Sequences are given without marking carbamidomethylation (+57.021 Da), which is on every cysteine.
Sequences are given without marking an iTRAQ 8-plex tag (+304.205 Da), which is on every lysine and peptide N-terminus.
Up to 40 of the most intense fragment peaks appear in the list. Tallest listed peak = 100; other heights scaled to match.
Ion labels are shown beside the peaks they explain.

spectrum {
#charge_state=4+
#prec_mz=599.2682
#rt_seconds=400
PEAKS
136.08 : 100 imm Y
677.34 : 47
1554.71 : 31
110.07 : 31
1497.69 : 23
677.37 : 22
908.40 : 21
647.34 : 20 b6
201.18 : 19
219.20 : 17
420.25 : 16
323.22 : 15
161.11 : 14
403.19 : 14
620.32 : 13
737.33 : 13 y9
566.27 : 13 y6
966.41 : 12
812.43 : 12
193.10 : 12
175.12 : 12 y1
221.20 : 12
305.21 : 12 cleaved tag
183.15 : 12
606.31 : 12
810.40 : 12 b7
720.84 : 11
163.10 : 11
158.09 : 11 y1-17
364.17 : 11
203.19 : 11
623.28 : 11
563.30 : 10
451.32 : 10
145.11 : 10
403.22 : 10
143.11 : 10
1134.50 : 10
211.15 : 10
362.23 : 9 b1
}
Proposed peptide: GGGGGGYGGNGGNGGGGYGGGGYGGGR 0.60; alternatively another sequence or form 0.40
Precursor neutral mass: 2393.044 Da

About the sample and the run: Origin (species): Arachis hypogaea. The sample: run type: fraction series; material: shell; extract: high-pH reversed-phase peptide fraction; itraq channels: mixed treatment conditions. Enzymatic digestion was performed using trypsin. Mass spectrometer used: TripleTOF 5600.